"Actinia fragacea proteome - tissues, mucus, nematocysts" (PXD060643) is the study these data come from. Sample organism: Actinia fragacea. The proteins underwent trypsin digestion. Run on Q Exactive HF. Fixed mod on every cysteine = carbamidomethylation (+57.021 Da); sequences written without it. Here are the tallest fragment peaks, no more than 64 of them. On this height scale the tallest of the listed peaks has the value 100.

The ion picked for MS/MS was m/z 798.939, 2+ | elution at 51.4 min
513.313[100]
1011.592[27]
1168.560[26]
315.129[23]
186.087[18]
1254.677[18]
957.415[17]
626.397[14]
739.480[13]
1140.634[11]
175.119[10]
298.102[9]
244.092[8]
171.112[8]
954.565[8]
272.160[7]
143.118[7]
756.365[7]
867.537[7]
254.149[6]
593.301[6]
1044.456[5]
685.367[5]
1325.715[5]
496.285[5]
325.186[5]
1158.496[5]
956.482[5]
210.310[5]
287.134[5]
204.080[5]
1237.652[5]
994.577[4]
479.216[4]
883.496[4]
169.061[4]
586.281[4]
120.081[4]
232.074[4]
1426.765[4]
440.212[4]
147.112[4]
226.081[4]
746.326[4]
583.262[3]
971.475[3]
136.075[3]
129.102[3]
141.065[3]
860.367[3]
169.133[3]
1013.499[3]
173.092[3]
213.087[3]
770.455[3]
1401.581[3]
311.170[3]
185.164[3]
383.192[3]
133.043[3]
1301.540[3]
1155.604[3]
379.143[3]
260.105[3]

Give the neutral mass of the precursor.
Using (m/z − 1.00728) × 2, the mass is 1595.863 Da.

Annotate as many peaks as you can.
{"y1 +R": 175.12, "y4 +PQI": 513.31, "y5 +I": 626.40, "y6 +L": 739.48, "y7 +Q": 867.54, "y8 +S": 954.57, "y9 +G": 1011.59, "y10 +E": 1140.63, "y11 +N": 1254.68, "y12 +A": 1325.72, "y13 +T": 1426.77, "b2 +AV": 171.11, "b3 +T": 272.16, "b6 +ANE": 586.28, "b10": 971.48, "y4-NH3": 496.29, "y11-NH3": 1237.65, "b3-H2O": 254.15, "b4-H2O": 325.19, "b5-NH3": 440.21, "a2": 143.12, "TA internal": 173.09, "AN internal": 186.09, "NE-H2O internal": 226.08, "NE internal": 244.09, "TAN internal": 287.13, "ANE internal": 315.13}

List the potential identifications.
AVTANEGSQLIPQIR
Estimated confidence: 0.99

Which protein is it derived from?
NHP2-like protein 1 (LOC116304264, A0A6P8IUJ9, Actinia tenebrosa), residues 103 to 117.

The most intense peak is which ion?
At m/z 513.313 the ion is y4, which denotes the last 4 residues (PQIR), charge 1+.